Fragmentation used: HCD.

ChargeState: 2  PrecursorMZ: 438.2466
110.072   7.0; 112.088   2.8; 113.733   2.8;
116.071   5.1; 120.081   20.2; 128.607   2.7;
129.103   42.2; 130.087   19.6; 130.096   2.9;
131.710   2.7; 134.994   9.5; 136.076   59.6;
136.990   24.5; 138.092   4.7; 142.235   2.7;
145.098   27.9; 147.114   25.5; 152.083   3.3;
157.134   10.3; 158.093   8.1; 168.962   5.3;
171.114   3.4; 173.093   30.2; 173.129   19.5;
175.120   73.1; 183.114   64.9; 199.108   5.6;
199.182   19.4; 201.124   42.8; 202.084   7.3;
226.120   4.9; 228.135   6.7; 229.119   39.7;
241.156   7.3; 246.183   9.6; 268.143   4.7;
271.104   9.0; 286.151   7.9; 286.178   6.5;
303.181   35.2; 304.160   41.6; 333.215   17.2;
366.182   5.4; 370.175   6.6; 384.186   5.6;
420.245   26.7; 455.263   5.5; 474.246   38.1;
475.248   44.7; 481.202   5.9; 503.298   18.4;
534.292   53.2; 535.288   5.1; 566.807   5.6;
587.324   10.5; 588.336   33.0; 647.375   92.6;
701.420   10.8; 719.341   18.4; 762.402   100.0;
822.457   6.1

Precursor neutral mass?
874.479 Da, obtained as 2 × (m/z − 1.00728).

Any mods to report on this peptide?
No modification to report.

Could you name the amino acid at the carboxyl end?
Lysine, symbol K.

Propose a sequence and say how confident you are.
LDINSSVK
Estimated confidence: secure

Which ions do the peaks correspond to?
129.103 -> y1-H2O, 130.087 -> y1-NH3, 147.114 -> y1, 201.124 -> a2, 229.119 -> b2, 246.183 -> y2, 333.215 -> y3, 420.245 -> y4, 534.292 -> y5, 647.375 -> y6, 762.402 -> y7

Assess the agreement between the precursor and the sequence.
Calculated m/z: 438.2453; error: +3.0 ppm.

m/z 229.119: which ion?
Peak at m/z 229.119, assigned b2: the first 2 residues (LD), charge 1+.